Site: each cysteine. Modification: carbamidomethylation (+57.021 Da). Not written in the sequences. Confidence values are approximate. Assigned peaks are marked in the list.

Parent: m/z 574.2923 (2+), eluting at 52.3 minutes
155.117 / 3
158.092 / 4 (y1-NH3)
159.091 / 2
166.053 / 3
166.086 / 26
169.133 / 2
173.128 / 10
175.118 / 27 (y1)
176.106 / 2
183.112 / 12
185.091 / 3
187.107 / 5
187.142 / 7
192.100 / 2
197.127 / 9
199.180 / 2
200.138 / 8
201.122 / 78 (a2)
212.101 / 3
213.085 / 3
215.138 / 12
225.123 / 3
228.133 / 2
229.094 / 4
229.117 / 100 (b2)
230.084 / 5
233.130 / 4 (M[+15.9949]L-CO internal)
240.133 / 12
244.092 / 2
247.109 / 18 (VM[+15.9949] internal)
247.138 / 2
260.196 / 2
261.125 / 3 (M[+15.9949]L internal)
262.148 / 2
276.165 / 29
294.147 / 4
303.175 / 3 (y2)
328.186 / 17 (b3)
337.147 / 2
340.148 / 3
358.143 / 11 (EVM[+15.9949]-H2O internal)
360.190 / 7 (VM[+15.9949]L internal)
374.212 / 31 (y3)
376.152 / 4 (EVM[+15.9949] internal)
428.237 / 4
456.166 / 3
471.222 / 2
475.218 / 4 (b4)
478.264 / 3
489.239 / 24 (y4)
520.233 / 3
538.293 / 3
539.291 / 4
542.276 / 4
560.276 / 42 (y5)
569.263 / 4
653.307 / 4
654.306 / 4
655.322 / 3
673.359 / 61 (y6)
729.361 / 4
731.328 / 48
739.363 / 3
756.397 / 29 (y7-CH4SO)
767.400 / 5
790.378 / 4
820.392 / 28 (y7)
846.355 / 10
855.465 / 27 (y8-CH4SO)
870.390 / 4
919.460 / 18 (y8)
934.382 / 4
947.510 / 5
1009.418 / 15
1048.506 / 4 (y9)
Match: VEVM[+15.9949]LADAQR
Confidence: high, 99%
Modified residues: oxidation on M4
Calculated monoisotopic mass: 1146.5703 Da
Precursor error: -0.2 ppm
Share of listed intensity explained: 63%

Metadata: Proteins were subjected to digestion with trypsin. Source instrument: Q Exactive.